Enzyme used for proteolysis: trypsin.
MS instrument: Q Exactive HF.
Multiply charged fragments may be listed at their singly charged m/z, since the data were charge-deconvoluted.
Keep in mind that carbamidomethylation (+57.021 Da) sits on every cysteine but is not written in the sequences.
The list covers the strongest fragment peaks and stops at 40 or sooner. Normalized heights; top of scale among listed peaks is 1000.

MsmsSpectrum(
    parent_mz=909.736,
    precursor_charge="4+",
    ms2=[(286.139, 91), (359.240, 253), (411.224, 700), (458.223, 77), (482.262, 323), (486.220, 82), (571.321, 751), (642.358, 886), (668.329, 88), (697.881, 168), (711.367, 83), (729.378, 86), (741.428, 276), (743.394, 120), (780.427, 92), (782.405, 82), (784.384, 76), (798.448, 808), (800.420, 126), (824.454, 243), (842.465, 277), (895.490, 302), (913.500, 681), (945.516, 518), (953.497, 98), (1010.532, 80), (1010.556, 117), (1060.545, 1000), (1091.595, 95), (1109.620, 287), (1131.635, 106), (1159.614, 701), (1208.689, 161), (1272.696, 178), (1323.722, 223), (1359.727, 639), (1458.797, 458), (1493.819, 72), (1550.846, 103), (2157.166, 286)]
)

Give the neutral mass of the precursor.
The value is 3634.915 Da, the product of (m/z − 1.00728) and 4.

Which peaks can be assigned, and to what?
int VDA = 286.139, y3 = 359.240, int PVVD = 411.224, int PVVDA = 482.262, y5 = 571.321, y7 = 741.428, b8 = 743.394, y8 = 798.448, b9-H2O = 824.454, b9 = 842.465, b10-H2O = 895.490, b10 = 913.500, y9 = 945.516, b11 = 1010.556, y10 = 1060.545, b12 = 1109.620, y11 = 1159.614, b13 = 1208.689, y12 = 1272.696, b14 = 1323.722, y13 = 1359.727, y14 = 1458.797, b16 = 1493.819, b17 = 1550.846

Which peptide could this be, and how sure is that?
ALIGTADTVAPVVDAVGAAGADEIVSLVDFGVAPDALR [high, 99%]

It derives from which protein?
Linear gramicidin synthase subunit B (lgrB1, A0ABY3YSQ8), residues 879 to 916.

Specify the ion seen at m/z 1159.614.
The ion at m/z 1159.614 is y11, corresponding to the last 11 residues (VDFGVAPDALR), charge 1+.

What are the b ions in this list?
b8, b9, b10, b11, b12, b13, b14, b16 and b17.